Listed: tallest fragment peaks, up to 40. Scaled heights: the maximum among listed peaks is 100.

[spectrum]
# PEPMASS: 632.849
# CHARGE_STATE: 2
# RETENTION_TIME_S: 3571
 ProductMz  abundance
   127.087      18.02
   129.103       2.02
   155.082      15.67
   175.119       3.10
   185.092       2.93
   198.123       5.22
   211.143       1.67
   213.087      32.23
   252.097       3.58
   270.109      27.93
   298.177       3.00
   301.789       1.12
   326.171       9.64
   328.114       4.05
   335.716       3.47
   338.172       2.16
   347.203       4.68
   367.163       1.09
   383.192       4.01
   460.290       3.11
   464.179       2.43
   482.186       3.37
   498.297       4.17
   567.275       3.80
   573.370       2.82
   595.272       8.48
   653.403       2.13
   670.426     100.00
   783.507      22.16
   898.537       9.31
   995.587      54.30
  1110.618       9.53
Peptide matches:
1. GPDPDIPLITAR, 0.99
Calculated monoisotopic mass: 1263.6823 Da
Backbone bonds with an ion: 9 of 11
From protein: Cytosolic Fe-S cluster assembly factor NBP35 (NBP35, A0A8S8ZC52)
Protein positions: 65-76
Species: Sordaria macrospora
Order not shown by the fragments: G1-P2, T10-A11
Assigned peaks:
- y1, 175.119
- y3, 347.203
- y4, 460.290
- y5, 573.370
- y6, 670.426
- y6++, 335.716
- y7, 783.507
- y8, 898.537
- y9, 995.587
- y9++, 498.297
- y10, 1110.618
- b2, 155.082
- b3, 270.109
- b4, 367.163
- b5, 482.186
- b6, 595.272
- y6-NH3, 653.403
- b3-H2O, 252.097
- b5-H2O, 464.179
- a2, 127.087
- a6, 567.275
- int(PD-CO), 185.092
- int(IP), 211.143
- int(PD), 213.087
- int(PDI), 326.171
- int(DPD), 328.114

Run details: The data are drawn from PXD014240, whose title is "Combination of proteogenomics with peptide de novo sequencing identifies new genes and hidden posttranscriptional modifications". The specimen is from Sordaria macrospora. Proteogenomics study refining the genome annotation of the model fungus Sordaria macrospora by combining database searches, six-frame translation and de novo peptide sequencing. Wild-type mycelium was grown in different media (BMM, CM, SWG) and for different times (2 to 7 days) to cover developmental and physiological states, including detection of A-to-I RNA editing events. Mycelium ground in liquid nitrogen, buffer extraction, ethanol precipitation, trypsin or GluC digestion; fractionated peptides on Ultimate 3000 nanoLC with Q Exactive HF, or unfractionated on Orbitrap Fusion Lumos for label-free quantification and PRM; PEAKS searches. Digestion was done with trypsin.